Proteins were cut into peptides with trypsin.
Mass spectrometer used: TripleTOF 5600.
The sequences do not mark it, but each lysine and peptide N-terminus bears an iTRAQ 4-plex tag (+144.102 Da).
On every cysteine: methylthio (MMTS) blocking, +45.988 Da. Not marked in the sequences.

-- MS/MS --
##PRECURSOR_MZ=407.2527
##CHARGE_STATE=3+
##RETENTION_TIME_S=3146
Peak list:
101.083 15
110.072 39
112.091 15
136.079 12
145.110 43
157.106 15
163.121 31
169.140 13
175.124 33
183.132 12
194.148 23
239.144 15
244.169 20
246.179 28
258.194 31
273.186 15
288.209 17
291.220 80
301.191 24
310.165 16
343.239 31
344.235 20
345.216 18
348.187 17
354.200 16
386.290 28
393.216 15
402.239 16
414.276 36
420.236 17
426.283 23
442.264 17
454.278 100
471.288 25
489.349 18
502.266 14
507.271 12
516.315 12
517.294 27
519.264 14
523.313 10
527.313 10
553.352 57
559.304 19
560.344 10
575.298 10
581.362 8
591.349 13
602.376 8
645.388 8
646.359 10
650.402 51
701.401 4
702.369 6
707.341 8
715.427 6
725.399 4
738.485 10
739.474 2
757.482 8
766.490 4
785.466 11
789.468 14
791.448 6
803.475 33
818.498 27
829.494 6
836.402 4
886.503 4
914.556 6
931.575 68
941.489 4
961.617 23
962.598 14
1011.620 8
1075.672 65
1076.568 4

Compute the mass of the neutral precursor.
It comes to 1218.736 Da, via (m/z − 1.00728) × 3.

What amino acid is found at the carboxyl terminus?
Lysine (K)

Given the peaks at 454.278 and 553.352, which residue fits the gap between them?
The residue mass of valine (V) is 99.068, which matches the gap of 99.074.

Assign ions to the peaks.
145.110 [tag ion] | 258.194 [b1] | 291.220 [y1] | 386.290 [a3] | 414.276 [b3] | 454.278 [y2] | 553.352 [y3] | 650.402 [y4] | 789.468 [y5-NH3] | 962.598 [y7]

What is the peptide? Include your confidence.
LGVRPVYK (confidence 90%)

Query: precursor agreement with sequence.
The calculated m/z is 407.2637, so the error is -27.0 ppm.

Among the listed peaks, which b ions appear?
b1 and b3.

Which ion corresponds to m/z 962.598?
At m/z 962.598 the ion is y7, which denotes the last 7 residues (GVRPVYK), charge 1+.

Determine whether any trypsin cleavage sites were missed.
Missed cleavages: none.